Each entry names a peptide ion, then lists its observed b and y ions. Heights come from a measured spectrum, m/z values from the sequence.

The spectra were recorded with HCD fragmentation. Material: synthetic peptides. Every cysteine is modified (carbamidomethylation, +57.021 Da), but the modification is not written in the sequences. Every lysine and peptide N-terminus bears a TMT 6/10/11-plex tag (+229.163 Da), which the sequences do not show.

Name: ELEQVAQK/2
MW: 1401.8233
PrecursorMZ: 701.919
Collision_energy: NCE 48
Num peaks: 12
359.213 100 b1
376.276 29 y1
472.297 35 b2
504.334 13 y2
575.371 21 y3
601.339 52 b3
674.440 8 y4
729.398 45 b4
802.498 3 y5
828.466 10 b5
899.504 4 b6
1027.562 2 b7

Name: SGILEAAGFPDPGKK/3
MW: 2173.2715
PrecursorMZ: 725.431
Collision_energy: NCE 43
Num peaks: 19
317.202 10 b1
374.224 23 b2
376.276 16 y1
395.781 3 y3++
444.308 100 y4++
487.308 38 b3
550.347 5 y6++
600.392 24 b4
729.434 36 b5
790.555 3 y3
800.472 17 b6
844.493 1 y12++
871.509 9 b7
887.608 24 y4
928.530 12 b8
929.546 4 y14++
1075.599 3 b9
1099.688 2 y6
1287.678 3 b11

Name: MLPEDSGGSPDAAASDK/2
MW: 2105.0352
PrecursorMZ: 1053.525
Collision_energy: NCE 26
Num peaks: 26
361.211 35 b1
376.276 68 y1
474.295 100 b2
491.303 8 y2
578.335 16 y3
649.372 11 y4
700.390 13 b4
720.409 5 y5
791.446 44 y6
815.417 75 b5
816.881 17 y15++
873.423 22 y16++
902.449 6 b6
906.473 4 y7
959.471 4 b7
1003.526 22 y8
1016.492 5 b8
1090.558 7 y9
1103.524 15 b9
1204.601 8 y11
1291.633 38 y12
1315.604 21 b11
1386.641 3 b12
1406.660 4 y13
1632.755 25 y15
1730.774 11 b16

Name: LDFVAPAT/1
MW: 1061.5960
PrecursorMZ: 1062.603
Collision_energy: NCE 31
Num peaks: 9
288.155 5 y3
343.254 8 b1
359.193 2 y4
458.281 56 b2
605.350 74 b3
704.418 100 b4
775.455 95 b5
872.508 4 b6
943.545 7 b7

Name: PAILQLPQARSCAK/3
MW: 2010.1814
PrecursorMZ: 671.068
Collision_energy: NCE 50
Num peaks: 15
327.223 13 b1
376.276 30 y1
398.260 100 b2
447.313 14 y2
511.344 92 b3
607.344 13 y3
624.428 46 b4
694.376 21 y4
750.930 2 y11++
752.487 32 b5
865.571 4 b6
1146.625 10 y8
1259.709 3 y9
1387.768 2 y10
1500.852 3 y11

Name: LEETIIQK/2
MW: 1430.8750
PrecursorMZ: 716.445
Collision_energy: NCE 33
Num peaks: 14
343.254 94 b1
376.276 97 y1
472.297 77 b2
504.334 100 y2
601.339 67 b3
617.418 100 y3
702.387 78 b4
730.502 40 y4
815.471 81 b5
831.550 47 y5
928.555 63 b6
960.593 38 y6
1056.614 28 b7
1089.635 51 y7

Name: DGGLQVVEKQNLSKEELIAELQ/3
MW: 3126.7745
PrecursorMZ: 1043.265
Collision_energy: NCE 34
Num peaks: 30
147.076 100 y1
260.160 72 y2
345.197 89 b1
402.219 11 b2
459.240 22 b3
460.240 11 y4
572.324 39 b4
573.324 11 y5
692.914 50 b9++
700.383 56 b5
756.943 39 b10++
799.451 61 b6
813.964 61 b11++
815.451 83 y7
870.506 33 b12++
898.520 39 b7
1027.562 39 b8
1051.117 11 y14++
1092.651 11 b14++
1157.173 17 b15++
1165.173 6 y16++
1221.694 33 b16++
1278.236 28 b17++
1278.736 39 y18++
1334.778 17 b18++
1335.278 28 y19++
1370.297 17 b19++
1388.783 11 y10
1392.300 6 y21++
1434.818 17 b20++

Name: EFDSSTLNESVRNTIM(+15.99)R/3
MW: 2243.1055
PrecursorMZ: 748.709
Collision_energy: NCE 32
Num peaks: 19
175.119 73 y1
359.213 44 b1
496.769 6 y8++
506.281 20 b2
621.308 100 b3
650.329 3 y5
708.340 37 b4
795.372 38 b5
797.899 13 b12++
812.410 6 y14++
854.921 8 b13++
896.420 65 b6
905.444 19 b14++
961.987 15 b15++
1009.504 21 b7
1123.547 16 b8
1252.589 13 b9
1339.621 8 b10
1738.839 4 y15

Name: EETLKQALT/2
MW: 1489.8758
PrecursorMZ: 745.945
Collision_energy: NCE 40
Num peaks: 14
233.150 1 y2
359.213 41 b1
488.255 45 b2
530.326 54 b5++
589.303 48 b3
594.355 100 b6++
629.874 62 b7++
686.416 16 b8++
702.387 33 b4
789.503 14 y5
1003.635 6 y7
1059.645 3 b5
1132.677 3 y8
1187.704 4 b6

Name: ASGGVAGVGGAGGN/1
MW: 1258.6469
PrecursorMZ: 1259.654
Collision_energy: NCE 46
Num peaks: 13
133.061 7 y1
190.082 3 y2
247.104 3 y3
301.207 47 b1
318.141 1 y4
388.239 29 b2
445.261 38 b3
502.282 100 b4
601.351 39 b5
672.388 24 b6
729.409 17 b7
828.478 2 b8
885.499 2 b9

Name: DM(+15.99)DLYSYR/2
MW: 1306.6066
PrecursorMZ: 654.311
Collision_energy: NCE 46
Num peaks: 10
175.119 100 y1
338.182 23 y2
345.197 42 b1
425.214 12 y3
492.233 3 b2
588.278 12 y4
607.260 23 b3
701.362 77 y5
720.344 6 b4
816.389 16 y6

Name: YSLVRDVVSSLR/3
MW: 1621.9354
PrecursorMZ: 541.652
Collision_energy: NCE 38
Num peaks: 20
175.119 100 y1
288.203 8 y2
375.235 8 y3
393.234 8 b1
424.763 24 b5++
462.267 48 y4
480.266 24 b2
482.277 52 b6++
531.811 20 b7++
561.336 48 y5
572.346 4 y10++
581.345 20 b8++
593.350 60 b3
615.862 40 y11++
624.861 24 b9++
660.404 36 y6
668.377 68 b10++
692.418 24 b4
724.919 28 b11++
775.431 32 y7